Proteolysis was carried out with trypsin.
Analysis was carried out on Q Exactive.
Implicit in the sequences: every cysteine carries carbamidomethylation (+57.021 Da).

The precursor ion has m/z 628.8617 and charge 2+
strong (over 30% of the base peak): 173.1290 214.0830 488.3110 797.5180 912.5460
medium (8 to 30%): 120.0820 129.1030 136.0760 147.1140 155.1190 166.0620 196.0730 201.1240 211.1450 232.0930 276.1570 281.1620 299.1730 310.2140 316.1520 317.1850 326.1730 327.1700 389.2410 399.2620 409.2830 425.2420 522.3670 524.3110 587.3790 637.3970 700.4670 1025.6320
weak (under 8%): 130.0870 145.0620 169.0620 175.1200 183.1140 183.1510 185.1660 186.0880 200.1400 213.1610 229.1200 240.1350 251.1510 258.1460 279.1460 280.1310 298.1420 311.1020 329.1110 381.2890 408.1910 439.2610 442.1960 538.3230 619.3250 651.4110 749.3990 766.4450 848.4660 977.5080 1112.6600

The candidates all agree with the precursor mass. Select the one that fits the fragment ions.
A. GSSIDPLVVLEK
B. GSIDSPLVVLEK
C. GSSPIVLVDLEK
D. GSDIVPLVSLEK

Best fit: A
Matched b and y ion counts: 13 for A, 11 for B, 7 for C and 5 for D.

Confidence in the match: very strong, 99%
Ions assigned: 797.5180 y7, 912.5460 y8, 173.1290 int. SI-CO, 214.0830 b3-H2O, 488.3110 y4, 310.2140 int. PLV, 389.2410 y3, 587.3790 y5, 409.2830 int. PLVV, 425.2420 int. DPLV, 326.1730 int. IDP, 399.2620 y7²⁺, 201.1240 int. SI, 211.1450 int. PL, 316.1520 int. SID, 147.1140 y1, 522.3670 int. PLVVL, 327.1700 b4-H2O, 129.1030 y1-H2O, 700.4670 y6, 1025.6320 y9, 276.1570 y2, 232.0930 b3, 651.4110 int. PLVVLE, 183.1510 int. PL-CO, 258.1460 y2-H2O, 298.1420 int. SID-H2O, 442.1960 b5-H2O, 145.0620 b2, 130.0870 y1-NH3, 229.1200 int. ID, 1112.6600 y10, 213.1610 int. LV, 439.2610 int. IDPL, 185.1660 int. LV-CO, 183.1140 int. SI-H2O